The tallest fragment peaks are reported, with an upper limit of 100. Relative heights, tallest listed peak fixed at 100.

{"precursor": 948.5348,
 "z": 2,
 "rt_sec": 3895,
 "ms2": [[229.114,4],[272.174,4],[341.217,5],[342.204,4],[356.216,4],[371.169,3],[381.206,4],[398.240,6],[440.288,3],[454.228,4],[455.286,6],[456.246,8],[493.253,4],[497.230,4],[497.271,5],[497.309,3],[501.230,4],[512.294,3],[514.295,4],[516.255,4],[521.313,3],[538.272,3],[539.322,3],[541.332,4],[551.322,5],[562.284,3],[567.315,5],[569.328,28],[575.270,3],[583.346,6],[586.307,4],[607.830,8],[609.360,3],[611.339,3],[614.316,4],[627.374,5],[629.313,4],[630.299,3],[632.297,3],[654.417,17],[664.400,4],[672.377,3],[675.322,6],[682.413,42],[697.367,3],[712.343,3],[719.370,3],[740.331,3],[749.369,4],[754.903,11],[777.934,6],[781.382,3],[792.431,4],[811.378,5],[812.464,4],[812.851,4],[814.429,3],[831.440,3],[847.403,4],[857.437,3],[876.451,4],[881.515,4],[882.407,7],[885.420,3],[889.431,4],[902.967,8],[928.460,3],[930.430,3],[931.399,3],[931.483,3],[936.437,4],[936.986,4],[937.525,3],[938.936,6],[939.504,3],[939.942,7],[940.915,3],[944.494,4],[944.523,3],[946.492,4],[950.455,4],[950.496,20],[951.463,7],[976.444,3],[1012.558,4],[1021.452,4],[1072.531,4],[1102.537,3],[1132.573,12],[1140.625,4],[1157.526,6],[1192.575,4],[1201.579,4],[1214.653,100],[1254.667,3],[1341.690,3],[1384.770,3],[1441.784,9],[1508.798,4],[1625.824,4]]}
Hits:
  VIELGGIPTIGDC(cam)AVILR	90%
Share of listed intensity explained: 40% | Backbone bonds with an ion: 5 of 17 | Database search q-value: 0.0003 | Neutral mass: 1895.055 Da | Order taken from the database: V1-E3, P8-R18
Annotation: y11 = 1214.65, y11^2 = 607.83, y13 = 1384.77, y14 = 1441.78, y15^2 = 777.93, b3 = 342.20, b4 = 455.29, b6 = 569.33, b7 = 682.41, b6-18 = 551.32, b7-18 = 664.40, a6 = 541.33, a7 = 654.42, internal-LGGI = 341.22, internal-IEL = 356.22

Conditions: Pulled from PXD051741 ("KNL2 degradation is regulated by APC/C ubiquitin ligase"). This one is from Arabidopsis thaliana. Protease used: trypsin. Data acquired on maXis.